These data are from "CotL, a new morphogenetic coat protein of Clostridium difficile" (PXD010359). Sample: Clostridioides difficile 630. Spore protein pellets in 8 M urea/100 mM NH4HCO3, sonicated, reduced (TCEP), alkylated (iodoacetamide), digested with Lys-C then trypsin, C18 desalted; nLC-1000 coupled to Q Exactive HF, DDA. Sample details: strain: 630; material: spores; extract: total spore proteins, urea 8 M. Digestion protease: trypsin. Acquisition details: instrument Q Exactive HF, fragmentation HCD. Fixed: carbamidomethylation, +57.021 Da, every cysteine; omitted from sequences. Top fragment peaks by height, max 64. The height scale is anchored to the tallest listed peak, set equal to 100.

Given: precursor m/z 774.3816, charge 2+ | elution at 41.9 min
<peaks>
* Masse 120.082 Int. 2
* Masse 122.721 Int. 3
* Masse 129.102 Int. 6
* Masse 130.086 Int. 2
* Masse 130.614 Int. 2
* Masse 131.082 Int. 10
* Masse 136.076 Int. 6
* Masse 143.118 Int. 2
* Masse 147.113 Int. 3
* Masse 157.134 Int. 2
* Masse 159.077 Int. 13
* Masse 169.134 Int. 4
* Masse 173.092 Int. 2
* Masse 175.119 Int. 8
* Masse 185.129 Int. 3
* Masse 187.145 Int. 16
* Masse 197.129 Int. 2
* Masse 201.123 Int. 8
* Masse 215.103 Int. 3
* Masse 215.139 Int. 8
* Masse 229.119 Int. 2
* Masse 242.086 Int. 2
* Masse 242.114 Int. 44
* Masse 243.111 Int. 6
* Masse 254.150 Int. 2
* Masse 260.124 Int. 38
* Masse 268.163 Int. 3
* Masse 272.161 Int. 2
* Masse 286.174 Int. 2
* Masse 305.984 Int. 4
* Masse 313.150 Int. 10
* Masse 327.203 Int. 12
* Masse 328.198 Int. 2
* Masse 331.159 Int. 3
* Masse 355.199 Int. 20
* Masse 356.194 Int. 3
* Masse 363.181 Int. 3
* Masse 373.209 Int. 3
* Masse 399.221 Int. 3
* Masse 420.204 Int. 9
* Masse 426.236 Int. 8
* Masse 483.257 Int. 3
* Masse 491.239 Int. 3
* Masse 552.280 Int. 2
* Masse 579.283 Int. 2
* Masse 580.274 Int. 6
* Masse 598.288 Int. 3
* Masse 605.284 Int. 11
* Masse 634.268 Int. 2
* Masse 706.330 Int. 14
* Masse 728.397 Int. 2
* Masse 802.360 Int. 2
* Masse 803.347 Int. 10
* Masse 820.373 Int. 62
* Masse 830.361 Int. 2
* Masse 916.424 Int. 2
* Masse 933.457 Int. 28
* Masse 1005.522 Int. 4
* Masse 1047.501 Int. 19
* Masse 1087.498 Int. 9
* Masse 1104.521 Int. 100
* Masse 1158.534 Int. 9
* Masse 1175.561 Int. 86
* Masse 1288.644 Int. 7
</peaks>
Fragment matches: y_1 175.119; y_3 363.181; y_4 420.204; y_5 491.239; y_6 605.284; y_7 706.330; y_8 820.373; y_9 933.457; y_10 1047.501; y_11 1104.521; y_12 1175.561; y_13 1288.644; b_2 159.077; b_3 260.124; b_4 373.209; b_8 728.397; y_8-18 802.360; y_8-17 803.347; y_9-17 916.424; y_11-17 1087.498; y_12-17 1158.534; y_12-18^2+ 579.283; b_3-18 242.114; b_4-18 355.199; b_5-18 426.236; b_6-18 483.257; b_7-17 598.288; a_2 131.082; internal IA-28 157.134; internal AT 173.092; internal IA 185.129; internal TI-28 187.145; internal TI-18 197.129; internal TI 215.139; internal AGN 243.111; internal IAGN 356.194
Putative peptide: SATIAGNINTNAGGMR (confident)
Organism: Clostridioides difficile | Measured neutral mass: 1546.749 Da | Stretches of unproven order: S1-A2, G14-M15